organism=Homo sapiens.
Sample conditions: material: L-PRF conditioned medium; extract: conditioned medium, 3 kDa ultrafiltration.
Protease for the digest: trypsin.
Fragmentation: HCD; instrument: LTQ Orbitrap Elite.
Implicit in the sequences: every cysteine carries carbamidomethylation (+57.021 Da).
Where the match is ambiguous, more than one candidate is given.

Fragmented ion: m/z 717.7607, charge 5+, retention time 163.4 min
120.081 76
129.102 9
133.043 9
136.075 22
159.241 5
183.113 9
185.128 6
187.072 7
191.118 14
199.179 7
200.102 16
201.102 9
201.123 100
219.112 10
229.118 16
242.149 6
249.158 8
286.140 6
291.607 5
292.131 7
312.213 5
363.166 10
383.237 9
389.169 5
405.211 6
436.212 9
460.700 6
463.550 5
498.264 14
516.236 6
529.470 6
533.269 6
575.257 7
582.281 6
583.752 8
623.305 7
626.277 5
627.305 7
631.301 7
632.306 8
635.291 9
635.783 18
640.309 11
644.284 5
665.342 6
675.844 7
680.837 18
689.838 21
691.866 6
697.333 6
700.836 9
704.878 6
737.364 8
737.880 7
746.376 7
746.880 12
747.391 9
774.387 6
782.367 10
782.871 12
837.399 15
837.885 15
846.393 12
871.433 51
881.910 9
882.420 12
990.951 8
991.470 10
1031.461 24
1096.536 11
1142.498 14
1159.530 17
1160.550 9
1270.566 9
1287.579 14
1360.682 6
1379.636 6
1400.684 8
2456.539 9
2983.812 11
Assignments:
| m/z | ion |
|---|---|
| 383.237 | y3 |
| 498.264 | y4 |
| 627.305 | y5 |
| 774.387 | y6 |
| 871.433 | y7 |
| 436.212 | y7++ |
| 1031.461 | y8 |
| 516.236 | y8++ |
| 1159.530 | y9 |
| 1287.579 | y10 |
| 644.284 | y10++ |
| 1400.684 | y11 |
| 700.836 | y11++ |
| 782.367 | y12++ |
| 846.393 | y13++ |
| 881.910 | y14++ |
| 990.951 | y16++ |
| 229.118 | b2 |
| 286.140 | b3 |
| 640.309 | b10++ |
| 689.838 | b11++ |
| 746.376 | b12++ |
| 129.102 | y1-H2O |
| 1142.498 | y9-NH3 |
| 1270.566 | y10-NH3 |
| 635.291 | y10-H2O++ |
| 635.783 | y10-NH3++ |
| 837.399 | y13-H2O++ |
| 837.885 | y13-NH3++ |
| 575.257 | b9-NH3++ |
| 631.301 | b10-H2O++ |
| 1360.682 | b11-H2O |
| 680.837 | b11-H2O++ |
| 737.364 | b12-H2O++ |
| 737.880 | b12-NH3++ |
| 201.123 | a2 |
| 185.128 | int(AL) |
| 187.072 | int(GE) |
| 191.118 | int(AF-CO) |
| 200.102 | int(AQ) |
| 219.112 | int(AF) |
| 242.149 | int(LQ) |
| 292.131 | int(QY) |
| 363.166 | int(AQY) |
| 405.211 | int(QYL) |
| 533.269 | int(QYLQ) |
| 623.305 | int(NFK[Hex]A) |
| 120.081 | immonium F |
| 133.043 | immonium C(cam) |
| 136.075 | immonium Y |
| 746.880 | b12++ isotope |
| 782.871 | y12++ isotope |
| 882.420 | y14++ isotope |
Putative peptide: DLGEENFK[Hex]ALVLIAFAQYLQQCPFEDHVK (moderate, 75%)